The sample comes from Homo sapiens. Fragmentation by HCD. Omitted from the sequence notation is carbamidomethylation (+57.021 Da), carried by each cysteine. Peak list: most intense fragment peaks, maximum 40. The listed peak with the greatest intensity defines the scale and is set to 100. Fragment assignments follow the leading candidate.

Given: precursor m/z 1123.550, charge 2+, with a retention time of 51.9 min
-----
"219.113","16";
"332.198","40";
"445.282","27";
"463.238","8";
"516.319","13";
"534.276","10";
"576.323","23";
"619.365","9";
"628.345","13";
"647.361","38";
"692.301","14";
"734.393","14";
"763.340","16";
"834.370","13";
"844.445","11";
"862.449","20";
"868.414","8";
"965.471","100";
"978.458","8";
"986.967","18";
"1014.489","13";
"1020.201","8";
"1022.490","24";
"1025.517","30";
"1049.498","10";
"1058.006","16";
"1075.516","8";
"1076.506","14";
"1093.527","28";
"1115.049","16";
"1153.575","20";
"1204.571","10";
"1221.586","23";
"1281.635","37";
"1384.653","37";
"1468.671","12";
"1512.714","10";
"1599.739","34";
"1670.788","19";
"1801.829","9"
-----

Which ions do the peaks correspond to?
868.414 is y8+ | 965.471 is y9+ | 1093.527 is y10+ | 1221.586 is y11+ | 1384.653 is y12+ | 1512.714 is y13+ | 1599.739 is y14+ | 1670.788 is y15+ | 1801.829 is y16+ | 1014.489 is y18++ | 219.113 is b2+ | 332.198 is b3+ | 445.282 is b4+ | 576.323 is b5+ | 647.361 is b6+ | 734.393 is b7+ | 862.449 is b8+ | 1025.517 is b9+ | 1153.575 is b10+ | 1281.635 is b11+ | 986.967 is b17++ | 1022.490 is b18++ | 1058.006 is b19++ | 1075.516 is y10-H2O+ | 1076.506 is y10-NH3+ | 1204.571 is y11-NH3+ | 844.445 is b8-H2O+ | 978.458 is b17-NH3++ | 1049.498 is b19-NH3++ | 619.365 is a6+ | 1115.049 is precursor-NH3++ | 692.301 is internal PHENDV

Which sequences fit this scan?
AFLLMASQYQQPHENDVAAL
Chance of being right: 99%